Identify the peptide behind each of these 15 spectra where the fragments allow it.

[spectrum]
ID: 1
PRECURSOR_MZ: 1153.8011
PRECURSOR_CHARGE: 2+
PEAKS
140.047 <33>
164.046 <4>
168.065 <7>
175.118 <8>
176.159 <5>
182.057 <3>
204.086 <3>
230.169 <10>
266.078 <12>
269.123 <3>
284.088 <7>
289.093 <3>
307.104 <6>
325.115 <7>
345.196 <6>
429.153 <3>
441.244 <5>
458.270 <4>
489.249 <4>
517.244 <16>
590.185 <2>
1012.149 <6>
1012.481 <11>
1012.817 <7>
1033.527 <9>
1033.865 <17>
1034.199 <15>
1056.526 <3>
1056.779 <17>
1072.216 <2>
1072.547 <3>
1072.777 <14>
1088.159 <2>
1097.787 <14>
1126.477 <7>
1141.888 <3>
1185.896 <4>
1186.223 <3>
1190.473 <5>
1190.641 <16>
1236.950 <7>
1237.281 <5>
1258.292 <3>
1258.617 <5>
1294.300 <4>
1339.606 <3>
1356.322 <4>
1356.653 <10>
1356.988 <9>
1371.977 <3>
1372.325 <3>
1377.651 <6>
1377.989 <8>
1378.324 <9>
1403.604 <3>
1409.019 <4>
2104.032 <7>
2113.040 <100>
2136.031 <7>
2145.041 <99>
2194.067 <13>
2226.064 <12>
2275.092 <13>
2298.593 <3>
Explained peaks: nothing assigned
Possible sequences: no reliable match

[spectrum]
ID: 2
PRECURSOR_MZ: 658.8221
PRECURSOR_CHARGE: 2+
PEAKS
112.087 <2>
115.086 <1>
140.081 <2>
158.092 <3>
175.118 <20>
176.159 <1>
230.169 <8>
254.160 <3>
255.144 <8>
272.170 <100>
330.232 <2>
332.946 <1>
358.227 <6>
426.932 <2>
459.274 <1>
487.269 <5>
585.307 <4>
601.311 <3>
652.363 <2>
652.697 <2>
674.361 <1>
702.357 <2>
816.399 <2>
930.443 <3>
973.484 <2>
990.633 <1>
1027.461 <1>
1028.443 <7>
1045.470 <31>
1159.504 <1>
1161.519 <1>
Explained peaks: 175.118 (y1 +R) | 272.170 (y2 +P) | 358.227 (b1 +[TMT6plex]-Q) | 487.269 (b2 +E) | 601.311 (b3 +N) | 702.357 (b4 +T) | 816.399 (b5 +N) | 930.443 (b6 +N) | 1045.470 (b7 +D) | 158.092 (y1-17) | 254.160 (y2-18) | 255.144 (y2-17) | 1027.461 (b7-18) | 1028.443 (b7-17) | 330.232 (a1) | 459.274 (a2) | 674.361 (a4) | 112.087 (immonium R-17) | 230.169 (whole tag)
Possible sequences:
#1 [TMT6plex]-QENTNNDPR, probability 0.99
Precursor error: -1.7 ppm
Share of listed intensity explained: 91%
Stretches of unproven order: none

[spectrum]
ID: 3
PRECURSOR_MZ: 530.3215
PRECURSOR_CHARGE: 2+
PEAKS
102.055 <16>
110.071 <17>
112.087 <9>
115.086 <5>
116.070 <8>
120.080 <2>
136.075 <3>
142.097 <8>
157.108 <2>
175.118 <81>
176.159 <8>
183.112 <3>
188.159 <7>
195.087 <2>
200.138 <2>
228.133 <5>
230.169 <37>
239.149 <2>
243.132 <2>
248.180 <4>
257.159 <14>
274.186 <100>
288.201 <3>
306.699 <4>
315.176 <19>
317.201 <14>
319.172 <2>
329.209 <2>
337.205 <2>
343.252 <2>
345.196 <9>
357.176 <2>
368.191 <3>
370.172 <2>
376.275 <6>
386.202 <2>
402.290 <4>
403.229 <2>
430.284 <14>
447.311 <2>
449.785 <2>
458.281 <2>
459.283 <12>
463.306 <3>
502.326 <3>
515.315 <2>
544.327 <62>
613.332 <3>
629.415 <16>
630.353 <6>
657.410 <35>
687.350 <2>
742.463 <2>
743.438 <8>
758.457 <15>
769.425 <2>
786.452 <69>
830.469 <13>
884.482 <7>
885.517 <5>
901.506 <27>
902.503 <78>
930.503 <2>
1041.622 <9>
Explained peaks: 175.118 (y1 +R) | 274.186 (y2 +V) | 403.229 (y3 +E) | 630.353 (y5 +NI) | 743.438 (y6 +L) | 317.201 (b1 +[TMT6plex]-S) | 430.284 (b2 +L) | 544.327 (b3 +N) | 657.410 (b4 +I) | 786.452 (b5 +E) | 885.517 (b6 +V) | 157.108 (y1-18) | 257.159 (y2-17) | 386.202 (y3-17) | 613.332 (y5-17) | 769.425 (b5-17) | 402.290 (a2) | 629.415 (a4) | 758.457 (a5) | 200.138 (internal-LN-28) | 228.133 (internal-LN) | 243.132 (internal-IE) | 357.176 (internal-NIE) | 102.055 (immonium E) | 112.087 (immonium R-17) | 230.169 (whole tag)
Possible sequences:
#1 [TMT6plex]-SLNIEVR, probability 0.80

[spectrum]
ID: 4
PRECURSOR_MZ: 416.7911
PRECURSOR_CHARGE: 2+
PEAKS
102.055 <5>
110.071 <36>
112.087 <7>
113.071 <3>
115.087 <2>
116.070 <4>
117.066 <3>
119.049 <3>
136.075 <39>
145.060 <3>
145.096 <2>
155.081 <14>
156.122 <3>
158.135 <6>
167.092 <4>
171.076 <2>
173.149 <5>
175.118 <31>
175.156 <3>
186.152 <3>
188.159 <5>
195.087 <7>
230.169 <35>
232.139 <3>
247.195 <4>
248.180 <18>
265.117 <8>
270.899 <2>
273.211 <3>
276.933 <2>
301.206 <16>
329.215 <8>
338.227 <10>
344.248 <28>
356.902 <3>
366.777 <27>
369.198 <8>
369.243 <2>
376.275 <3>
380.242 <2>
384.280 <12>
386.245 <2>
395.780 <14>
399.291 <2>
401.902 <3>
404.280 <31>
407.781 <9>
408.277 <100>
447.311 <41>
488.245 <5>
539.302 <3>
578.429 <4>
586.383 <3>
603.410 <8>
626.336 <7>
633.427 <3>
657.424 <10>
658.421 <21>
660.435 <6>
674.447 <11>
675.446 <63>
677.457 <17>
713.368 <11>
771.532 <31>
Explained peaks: nothing assigned
Possible sequences: unassigned

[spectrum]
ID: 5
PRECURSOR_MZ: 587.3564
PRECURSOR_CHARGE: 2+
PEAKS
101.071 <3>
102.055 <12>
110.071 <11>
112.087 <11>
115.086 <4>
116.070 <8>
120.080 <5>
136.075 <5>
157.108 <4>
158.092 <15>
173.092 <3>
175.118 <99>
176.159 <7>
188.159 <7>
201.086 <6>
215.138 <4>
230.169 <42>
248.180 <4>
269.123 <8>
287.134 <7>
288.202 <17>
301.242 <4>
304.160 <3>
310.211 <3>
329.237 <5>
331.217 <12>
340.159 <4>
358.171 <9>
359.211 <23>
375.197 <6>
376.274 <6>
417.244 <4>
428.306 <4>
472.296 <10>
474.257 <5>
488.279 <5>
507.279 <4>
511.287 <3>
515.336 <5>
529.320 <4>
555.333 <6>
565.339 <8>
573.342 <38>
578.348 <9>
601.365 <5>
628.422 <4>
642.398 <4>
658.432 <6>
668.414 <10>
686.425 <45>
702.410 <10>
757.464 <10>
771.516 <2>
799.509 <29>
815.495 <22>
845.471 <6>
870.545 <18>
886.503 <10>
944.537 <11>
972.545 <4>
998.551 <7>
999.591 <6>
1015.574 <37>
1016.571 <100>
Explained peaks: 175.118 (y1 +R) | 288.202 (y2 +L) | 417.244 (y3 +E) | 845.471 (y7) | 329.237 (b1 +[TMT6plex]-V) | 428.306 (b2 +V) | 515.336 (b3 +S) | 628.422 (b4 +I) | 757.464 (b5 +E) | 886.503 (b6 +E) | 999.591 (b7 +L) | 157.108 (y1-18) | 158.092 (y1-17) | 301.242 (a1) | 578.348 (prec-18^2) | 102.055 (immonium E) | 112.087 (immonium R-17) | 230.169 (whole tag)
Possible sequences:
#1 [TMT6plex]-VVSIEELR, probability 0.90
Precursor error: +1.3 ppm
Share of listed intensity explained: 33%
Stretches of unproven order: none

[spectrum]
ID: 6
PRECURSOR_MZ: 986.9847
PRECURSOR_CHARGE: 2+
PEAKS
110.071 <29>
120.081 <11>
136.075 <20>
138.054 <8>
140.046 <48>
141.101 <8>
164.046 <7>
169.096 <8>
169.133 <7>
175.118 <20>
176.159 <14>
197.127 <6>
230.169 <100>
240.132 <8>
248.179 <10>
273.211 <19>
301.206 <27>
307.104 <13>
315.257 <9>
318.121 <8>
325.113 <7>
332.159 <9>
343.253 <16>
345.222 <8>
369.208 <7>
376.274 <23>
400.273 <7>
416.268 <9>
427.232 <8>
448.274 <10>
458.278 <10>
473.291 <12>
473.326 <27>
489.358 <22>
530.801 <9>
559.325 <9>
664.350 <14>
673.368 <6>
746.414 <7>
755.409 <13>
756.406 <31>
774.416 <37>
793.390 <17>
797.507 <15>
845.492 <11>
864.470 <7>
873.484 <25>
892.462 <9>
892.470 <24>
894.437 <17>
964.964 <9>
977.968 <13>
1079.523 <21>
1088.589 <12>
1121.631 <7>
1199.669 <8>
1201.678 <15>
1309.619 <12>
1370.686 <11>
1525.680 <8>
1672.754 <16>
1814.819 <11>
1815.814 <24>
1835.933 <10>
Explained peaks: 175.118 (y1 +R) | 1079.523 (y10) | 1309.619 (y12 +ET) | 1525.680 (y14 +SE) | 1672.754 (y15 +F) | 301.206 (b1 +[TMT6plex]-A) | 448.274 (b2 +F) | 664.350 (b4 +SE) | 793.390 (b5 +E) | 894.437 (b6 +T) | 318.121 (y2-17) | 273.211 (a1) | 977.968 (prec-18^2) | 120.081 (immonium F) | 230.169 (whole tag)
Possible sequences:
#1 [TMT6plex]-AFSEETPSTIGAAFC[Carbamidomethyl]R, probability 0.90
Precursor error: -0.7 ppm
Share of listed intensity explained: 32%
Stretches of unproven order: S3-E4, P7-C15

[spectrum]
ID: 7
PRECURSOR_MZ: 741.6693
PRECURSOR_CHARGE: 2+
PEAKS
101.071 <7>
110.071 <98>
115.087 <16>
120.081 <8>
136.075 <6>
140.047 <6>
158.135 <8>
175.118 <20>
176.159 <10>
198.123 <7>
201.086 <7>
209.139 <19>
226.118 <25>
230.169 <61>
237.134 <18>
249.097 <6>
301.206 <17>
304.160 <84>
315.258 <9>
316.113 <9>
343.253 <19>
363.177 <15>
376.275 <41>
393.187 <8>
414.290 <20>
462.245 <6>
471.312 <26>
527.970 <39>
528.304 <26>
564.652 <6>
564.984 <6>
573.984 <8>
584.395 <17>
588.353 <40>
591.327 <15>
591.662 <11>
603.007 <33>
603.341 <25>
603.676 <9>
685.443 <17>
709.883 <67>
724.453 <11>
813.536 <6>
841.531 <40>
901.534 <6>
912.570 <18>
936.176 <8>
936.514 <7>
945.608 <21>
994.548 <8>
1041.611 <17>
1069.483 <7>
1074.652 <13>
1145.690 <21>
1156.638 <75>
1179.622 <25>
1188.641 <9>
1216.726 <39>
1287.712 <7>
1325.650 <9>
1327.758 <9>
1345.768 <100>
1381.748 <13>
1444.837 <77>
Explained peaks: nothing assigned
Possible sequences: none found

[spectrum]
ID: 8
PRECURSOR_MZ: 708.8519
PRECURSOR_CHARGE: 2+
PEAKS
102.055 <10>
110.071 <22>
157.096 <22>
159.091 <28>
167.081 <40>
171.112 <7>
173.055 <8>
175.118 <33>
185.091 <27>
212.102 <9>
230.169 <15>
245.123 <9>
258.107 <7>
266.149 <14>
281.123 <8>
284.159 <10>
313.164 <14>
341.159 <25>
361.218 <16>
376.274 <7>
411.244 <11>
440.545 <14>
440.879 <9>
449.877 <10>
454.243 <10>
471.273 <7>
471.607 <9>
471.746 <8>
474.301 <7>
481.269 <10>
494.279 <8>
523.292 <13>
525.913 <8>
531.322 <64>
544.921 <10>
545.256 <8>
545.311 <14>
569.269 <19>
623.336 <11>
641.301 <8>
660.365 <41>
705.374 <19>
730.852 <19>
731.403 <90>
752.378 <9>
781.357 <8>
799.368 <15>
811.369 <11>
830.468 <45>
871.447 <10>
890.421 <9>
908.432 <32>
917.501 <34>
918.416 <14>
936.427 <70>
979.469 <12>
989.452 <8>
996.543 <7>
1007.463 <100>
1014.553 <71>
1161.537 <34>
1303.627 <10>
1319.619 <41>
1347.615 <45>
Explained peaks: nothing assigned
Possible sequences: no peptide assigned

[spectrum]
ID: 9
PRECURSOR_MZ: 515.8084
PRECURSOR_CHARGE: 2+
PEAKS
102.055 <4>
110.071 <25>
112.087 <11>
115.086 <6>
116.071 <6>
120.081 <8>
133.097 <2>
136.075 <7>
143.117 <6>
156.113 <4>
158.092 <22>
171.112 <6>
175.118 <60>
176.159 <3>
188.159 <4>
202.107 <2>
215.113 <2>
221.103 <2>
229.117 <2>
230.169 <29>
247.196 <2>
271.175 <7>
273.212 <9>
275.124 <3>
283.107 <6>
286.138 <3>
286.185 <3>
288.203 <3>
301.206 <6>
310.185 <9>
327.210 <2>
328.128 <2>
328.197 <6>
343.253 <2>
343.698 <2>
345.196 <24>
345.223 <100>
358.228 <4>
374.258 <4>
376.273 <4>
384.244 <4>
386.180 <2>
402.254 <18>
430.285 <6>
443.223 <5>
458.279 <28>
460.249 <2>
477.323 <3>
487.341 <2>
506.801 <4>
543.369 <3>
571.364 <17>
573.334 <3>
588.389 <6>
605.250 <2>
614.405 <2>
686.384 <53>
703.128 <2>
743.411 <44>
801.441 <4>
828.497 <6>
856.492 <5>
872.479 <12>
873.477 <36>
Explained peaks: 175.118 (y1 +R) | 288.203 (y2 +L) | 345.223 (y3 +G) | 460.249 (y4 +D) | 573.334 (y5 +L) | 345.196 (b1 +[TMT6plex]-D) | 458.279 (b2 +L) | 571.364 (b3 +L) | 686.384 (b4 +D) | 743.411 (b5 +G) | 856.492 (b6 +L) | 158.092 (y1-17) | 271.175 (y2-17) | 327.210 (y3-18) | 328.197 (y3-17) | 443.223 (y4-17) | 430.285 (a2) | 543.369 (a3) | 828.497 (a6) | 506.801 (prec-18^2) | 143.117 (internal-GL-28) | 171.112 (internal-GL) | 229.117 (internal-LD) | 286.138 (internal-LDG) | 112.087 (immonium R-17) | 230.169 (whole tag)
Possible sequences:
#1 [TMT6plex]-DLLDGLR, probability 0.60
#2 [TMT6plex]-DILDGLR, probability 0.35
The I/L forms fit the peaks equally well.

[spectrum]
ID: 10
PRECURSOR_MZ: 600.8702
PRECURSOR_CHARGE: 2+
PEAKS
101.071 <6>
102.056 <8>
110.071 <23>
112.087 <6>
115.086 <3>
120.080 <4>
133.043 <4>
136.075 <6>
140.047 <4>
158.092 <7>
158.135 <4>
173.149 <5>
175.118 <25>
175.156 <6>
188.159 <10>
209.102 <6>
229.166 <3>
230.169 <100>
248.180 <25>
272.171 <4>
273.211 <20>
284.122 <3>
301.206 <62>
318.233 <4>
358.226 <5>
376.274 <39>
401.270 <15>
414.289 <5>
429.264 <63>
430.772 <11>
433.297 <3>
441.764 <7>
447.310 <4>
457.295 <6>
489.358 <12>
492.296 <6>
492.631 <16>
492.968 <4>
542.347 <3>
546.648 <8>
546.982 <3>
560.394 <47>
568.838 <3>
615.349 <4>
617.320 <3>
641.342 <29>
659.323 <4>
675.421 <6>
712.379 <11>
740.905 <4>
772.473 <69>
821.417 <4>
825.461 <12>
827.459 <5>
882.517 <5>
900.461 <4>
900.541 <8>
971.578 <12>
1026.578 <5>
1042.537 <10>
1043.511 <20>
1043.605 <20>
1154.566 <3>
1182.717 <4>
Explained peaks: nothing assigned
Possible sequences: no confident match

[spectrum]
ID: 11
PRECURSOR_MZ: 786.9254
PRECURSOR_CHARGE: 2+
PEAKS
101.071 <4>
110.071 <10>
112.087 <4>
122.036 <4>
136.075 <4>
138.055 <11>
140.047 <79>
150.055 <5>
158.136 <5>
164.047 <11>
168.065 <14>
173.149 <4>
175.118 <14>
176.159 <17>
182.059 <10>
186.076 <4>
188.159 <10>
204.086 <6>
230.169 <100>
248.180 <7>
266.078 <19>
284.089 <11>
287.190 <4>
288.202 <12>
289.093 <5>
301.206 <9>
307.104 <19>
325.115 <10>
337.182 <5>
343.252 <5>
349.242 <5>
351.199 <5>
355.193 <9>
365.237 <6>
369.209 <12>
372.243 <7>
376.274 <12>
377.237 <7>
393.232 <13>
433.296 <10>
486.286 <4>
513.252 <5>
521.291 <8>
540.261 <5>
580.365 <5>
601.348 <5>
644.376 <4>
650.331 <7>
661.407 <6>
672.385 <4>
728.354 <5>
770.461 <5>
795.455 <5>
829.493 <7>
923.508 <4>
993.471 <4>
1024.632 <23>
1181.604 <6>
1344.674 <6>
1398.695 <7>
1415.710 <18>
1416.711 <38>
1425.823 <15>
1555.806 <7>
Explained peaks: 376.274 (y1 +K[TMT6plex]) | 433.296 (y2 +G) | 580.365 (y3 +F) | 795.455 (y5 +TN) | 923.508 (y6 +Q) | 393.232 (b1 +[TMT6plex]-Y) | 521.291 (b2 +Q) | 650.331 (b3 +E) | 993.471 (b6 +QTN) | 365.237 (a1) | 101.071 (immonium Q) | 136.075 (immonium Y) | 230.169 (whole tag)
Possible sequences:
#1 [TMT6plex]-YQEQTNFGK[TMT6plex], probability 0.90
Precursor error: +0.8 ppm
Share of listed intensity explained: 25%
Stretches of unproven order: T5-N6

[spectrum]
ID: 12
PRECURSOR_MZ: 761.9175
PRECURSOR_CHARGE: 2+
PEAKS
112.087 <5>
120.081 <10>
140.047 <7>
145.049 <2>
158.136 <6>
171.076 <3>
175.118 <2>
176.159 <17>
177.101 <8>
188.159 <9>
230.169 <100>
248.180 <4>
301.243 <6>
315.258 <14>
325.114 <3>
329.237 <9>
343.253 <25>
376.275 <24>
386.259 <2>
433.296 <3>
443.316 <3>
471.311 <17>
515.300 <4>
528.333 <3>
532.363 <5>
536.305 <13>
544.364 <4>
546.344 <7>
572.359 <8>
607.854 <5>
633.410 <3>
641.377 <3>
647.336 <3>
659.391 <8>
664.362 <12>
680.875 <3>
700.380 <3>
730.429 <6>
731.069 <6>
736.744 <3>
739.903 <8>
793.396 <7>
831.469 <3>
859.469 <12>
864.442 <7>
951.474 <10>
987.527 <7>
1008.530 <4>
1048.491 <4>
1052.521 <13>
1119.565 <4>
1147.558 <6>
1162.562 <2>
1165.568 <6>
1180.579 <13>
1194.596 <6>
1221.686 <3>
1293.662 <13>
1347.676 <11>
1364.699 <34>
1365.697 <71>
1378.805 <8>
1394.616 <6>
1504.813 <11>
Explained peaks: 376.275 (y1 +K[TMT6plex]) | 536.305 (y2 +C[Carbamidomethyl]) | 664.362 (y3 +Q) | 864.442 (y5 +AE) | 951.474 (y6 +S) | 1052.521 (y7 +T) | 1180.579 (y8 +Q) | 343.253 (b1 +[TMT6plex]-L) | 471.311 (b2 +Q) | 572.359 (b3 +T) | 659.391 (b4 +S) | 730.429 (b5 +A) | 859.469 (b6 +E) | 987.527 (b7 +Q) | 1147.558 (b8 +C[Carbamidomethyl]) | 647.336 (y3-17) | 1162.562 (y8-18) | 641.377 (b4-18) | 315.258 (a1) | 443.316 (a2) | 544.364 (a3) | 831.469 (a6) | 1119.565 (a8) | 230.169 (whole tag)
Possible sequences:
#1 [TMT6plex]-LQTSAEQC[Carbamidomethyl]K[TMT6plex], probability 0.99
Precursor error: -1.5 ppm
Share of listed intensity explained: 49%
Stretches of unproven order: none

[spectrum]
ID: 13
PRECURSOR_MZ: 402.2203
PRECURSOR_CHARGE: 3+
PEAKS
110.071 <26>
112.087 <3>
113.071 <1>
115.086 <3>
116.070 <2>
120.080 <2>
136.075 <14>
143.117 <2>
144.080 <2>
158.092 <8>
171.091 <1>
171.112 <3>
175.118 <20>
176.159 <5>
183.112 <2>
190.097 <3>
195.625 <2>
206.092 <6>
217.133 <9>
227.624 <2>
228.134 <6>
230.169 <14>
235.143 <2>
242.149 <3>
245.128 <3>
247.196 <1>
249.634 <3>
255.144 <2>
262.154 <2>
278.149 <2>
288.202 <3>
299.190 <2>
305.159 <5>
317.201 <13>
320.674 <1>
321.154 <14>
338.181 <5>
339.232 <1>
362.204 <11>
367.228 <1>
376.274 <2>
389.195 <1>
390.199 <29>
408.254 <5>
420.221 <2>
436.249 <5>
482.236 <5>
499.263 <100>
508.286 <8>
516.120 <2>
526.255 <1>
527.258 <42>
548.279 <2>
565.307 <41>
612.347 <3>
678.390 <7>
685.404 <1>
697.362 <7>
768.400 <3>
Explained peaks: nothing assigned
Possible sequences: unassigned

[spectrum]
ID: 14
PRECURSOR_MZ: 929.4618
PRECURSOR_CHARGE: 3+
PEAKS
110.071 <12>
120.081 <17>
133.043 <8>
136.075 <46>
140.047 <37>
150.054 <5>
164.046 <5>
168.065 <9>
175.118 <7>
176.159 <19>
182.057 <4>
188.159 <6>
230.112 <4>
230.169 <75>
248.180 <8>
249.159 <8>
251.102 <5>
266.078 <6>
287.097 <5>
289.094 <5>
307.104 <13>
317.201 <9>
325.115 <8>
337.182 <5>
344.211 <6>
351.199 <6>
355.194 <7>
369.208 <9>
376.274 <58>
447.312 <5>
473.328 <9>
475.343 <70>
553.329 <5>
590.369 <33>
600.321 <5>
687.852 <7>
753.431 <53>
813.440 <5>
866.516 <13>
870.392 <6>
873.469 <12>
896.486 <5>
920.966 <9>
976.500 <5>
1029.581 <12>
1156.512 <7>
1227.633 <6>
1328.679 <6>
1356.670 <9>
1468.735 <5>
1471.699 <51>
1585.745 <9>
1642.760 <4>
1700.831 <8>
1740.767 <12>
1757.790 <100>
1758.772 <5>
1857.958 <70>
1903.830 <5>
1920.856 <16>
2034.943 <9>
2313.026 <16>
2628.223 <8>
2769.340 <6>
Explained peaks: 376.274 (y1 +K[TMT6plex]) | 475.343 (y2 +V) | 590.369 (y3 +D) | 753.431 (y4 +Y) | 866.516 (y5 +I) | 1029.581 (y6 +Y) | 317.201 (b1 +[TMT6plex]-S) | 1227.633 (b8) | 1356.670 (b9 +E) | 1471.699 (b10 +D) | 1585.745 (b11 +N) | 1642.760 (b12 +G) | 1757.790 (b13 +D) | 1920.856 (b14 +Y) | 1156.512 (b17^2 +IYD) | 553.329 (b3-17) | 813.440 (b5-17) | 976.500 (b6-17) | 1740.767 (b13-17) | 870.392 (b13-18^2) | 1903.830 (b14-17) | 1328.679 (a9) | 251.102 (internal-YS) | 287.097 (internal-DNG) | 120.081 (immonium F) | 136.075 (immonium Y) | 230.169 (whole tag)
Possible sequences:
#1 [TMT6plex]-SPRPYYSFEDNGDYIYDVK[TMT6plex], probability 0.99
Precursor error: -0.2 ppm
Share of listed intensity explained: 63%
Stretches of unproven order: P2-F8

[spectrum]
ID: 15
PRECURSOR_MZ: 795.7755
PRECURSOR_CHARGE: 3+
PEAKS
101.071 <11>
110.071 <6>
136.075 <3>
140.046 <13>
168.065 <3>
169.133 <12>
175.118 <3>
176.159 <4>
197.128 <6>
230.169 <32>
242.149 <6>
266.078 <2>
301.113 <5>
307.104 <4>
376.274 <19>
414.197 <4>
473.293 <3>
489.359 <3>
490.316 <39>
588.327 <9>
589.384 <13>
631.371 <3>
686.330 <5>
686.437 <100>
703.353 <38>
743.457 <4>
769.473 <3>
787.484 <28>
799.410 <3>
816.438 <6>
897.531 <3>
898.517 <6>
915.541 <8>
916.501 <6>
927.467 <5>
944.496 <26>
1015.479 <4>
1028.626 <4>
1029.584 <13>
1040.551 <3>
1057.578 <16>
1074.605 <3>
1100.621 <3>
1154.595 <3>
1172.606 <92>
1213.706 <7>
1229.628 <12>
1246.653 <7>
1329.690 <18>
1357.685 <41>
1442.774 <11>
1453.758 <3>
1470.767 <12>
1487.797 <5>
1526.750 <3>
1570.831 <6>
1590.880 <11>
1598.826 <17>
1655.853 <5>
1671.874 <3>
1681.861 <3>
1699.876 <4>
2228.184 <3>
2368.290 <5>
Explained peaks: nothing assigned
Possible sequences: no reliable match

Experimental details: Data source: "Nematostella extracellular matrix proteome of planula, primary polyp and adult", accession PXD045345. Organism: Nematostella vectensis. Digestion was done with trypsin. Instrument | Q Exactive.